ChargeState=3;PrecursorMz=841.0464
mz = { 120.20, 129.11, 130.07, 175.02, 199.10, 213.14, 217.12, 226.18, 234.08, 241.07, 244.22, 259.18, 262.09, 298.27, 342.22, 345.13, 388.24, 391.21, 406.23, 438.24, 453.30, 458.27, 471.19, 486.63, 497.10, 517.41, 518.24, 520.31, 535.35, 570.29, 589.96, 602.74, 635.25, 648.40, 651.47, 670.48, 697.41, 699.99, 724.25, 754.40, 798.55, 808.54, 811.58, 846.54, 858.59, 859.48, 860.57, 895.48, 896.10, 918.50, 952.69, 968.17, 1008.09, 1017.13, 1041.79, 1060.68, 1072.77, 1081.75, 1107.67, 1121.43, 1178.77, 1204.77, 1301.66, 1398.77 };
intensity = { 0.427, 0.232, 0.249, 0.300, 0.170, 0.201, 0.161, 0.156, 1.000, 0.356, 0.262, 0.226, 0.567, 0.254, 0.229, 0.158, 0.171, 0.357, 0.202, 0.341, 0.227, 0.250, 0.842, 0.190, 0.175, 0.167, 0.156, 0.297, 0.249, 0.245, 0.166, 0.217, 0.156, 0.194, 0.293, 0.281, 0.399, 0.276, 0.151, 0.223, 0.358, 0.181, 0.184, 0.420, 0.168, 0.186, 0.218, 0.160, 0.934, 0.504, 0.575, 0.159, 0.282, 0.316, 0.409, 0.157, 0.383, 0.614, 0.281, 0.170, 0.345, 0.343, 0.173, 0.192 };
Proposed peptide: NFEELVS[+79.9663]DSELHQDQPDILGR, fairly high, 95% / NFEELVSDS[+79.9663]ELHQDQPDILGR, very low, 5%
Too few site-determining ions to place the modification firmly.
Calculated mass: 2520.1170 Da
Error: +0.2 ppm
Bonds covered: 10 of 20
Source protein: Reticulon-3 (RTN3, O95197)
Measured neutral mass: 2520.117 Da
Order not fixed by the main ion series: N1-F2, L5-L11, Q13-D14, P16-D17, L19-G20
Identified fragments (top candidate):
175.02,y(1)
345.13,y(3)
458.27,y(4)
670.48,y(6)
798.55,y(7)
1041.79,y(9)
1178.77,y(10)
589.96,y(10)^2
262.09,b(2)
391.21,b(3)
520.31,b(4)
846.54,y(15)-98^2
952.69,y(17)-98^2
1017.13,y(18)-98^2
1081.75,y(19)-98^2
244.22,b(2)-18
234.08,a(2)
754.40,y(13)^2 or y(19)^3
895.48,y(15)^2 or y(8)-18
808.54,precursor-98^3
120.20,imm F

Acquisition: Taxonomy: Homo sapiens. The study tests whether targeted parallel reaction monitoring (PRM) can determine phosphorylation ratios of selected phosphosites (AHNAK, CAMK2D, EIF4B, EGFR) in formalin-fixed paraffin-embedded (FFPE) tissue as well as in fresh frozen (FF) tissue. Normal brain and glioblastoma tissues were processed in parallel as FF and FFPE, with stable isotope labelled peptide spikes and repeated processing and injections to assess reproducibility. Sample details: material: fresh frozen brain tissue; clinical group: glioblastoma multiforme. Instrument of acquisition: Orbitrap Fusion Lumos. Fragments were measured at unit resolution, so match them within 0.5 m/z.